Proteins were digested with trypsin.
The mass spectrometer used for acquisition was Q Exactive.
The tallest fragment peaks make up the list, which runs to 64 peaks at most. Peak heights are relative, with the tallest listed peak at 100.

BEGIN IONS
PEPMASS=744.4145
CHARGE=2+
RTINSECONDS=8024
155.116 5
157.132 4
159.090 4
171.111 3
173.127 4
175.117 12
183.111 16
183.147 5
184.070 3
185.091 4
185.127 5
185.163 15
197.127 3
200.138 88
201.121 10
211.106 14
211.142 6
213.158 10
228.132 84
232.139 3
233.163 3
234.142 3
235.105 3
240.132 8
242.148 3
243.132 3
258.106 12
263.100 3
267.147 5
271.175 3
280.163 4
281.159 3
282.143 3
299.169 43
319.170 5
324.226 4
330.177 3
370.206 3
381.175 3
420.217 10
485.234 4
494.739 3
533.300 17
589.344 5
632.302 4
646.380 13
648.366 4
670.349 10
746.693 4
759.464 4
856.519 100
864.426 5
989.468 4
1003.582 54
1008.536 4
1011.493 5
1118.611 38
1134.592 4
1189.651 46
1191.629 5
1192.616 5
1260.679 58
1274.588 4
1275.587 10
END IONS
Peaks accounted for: 175.117 [y1 +R] | 232.139 [y2 +G] | 319.170 [y3 +S] | 420.217 [y4 +T] | 533.300 [y5 +L] | 646.380 [y6 +I] | 759.464 [y7 +I] | 856.519 [y8 +P] | 1003.582 [y9 +F] | 1118.611 [y10 +D] | 1189.651 [y11 +A] | 1260.679 [y12 +A] | 228.132 [b2 +NI] | 299.169 [b3 +A] | 370.206 [b4 +A] | 485.234 [b5 +D] | 632.302 [b6 +F] | 211.106 [b2-NH3] | 281.159 [b3-H2O] | 282.143 [b3-NH3] | 200.138 [a2] | 271.175 [a3] | 157.132 [internal IA-CO] | 183.147 [internal PI-CO] | 185.127 [internal IA] | 211.142 [internal PI] | 235.105 [internal DF-CO] | 258.106 [internal AAD] | 263.100 [internal DF] | 324.226 [internal PII]
Interpretation: NIAADFPIILTSGR - firm, 99%
Modified residues: none | Calculated mass: 1486.8144 Da | Precursor error: +0.0 ppm | Share of listed intensity explained: 78% | Backbone bonds with an ion: 12 of 13 | Order not fixed by the main ion series: N1-I2